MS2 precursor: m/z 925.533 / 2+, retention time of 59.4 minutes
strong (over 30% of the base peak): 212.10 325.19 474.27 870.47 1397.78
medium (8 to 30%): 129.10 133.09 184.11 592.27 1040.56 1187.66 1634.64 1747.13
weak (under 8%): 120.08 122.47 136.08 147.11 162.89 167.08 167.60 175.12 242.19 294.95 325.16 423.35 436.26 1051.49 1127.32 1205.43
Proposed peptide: PNLKPIFGIPLADAVER (0.99)
PTMs: none
Molecular formula: C86H140N22O23
Monoisotopic mass: 1849.0462 Da
Matched intensity: 67%
Bond coverage: 6 of 16
Species: Homo sapiens
Observed mass: 1849.051 Da
Order not shown by the fragments: P1-N2, P5-I9, P10-D13, A14-E16
Labelled peaks: y1 +R at 175.12 | y4 +AVE at 474.27 | y8 at 870.47 | y13 at 1397.78 | b2 +PN at 212.10 | b3 +L at 325.19 | b4-NH3 at 436.26 | a2 at 184.11 | LK internal at 242.19 | immonium F at 120.08

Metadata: Organism(s): Homo sapiens. Peptide fragmentation: HCD.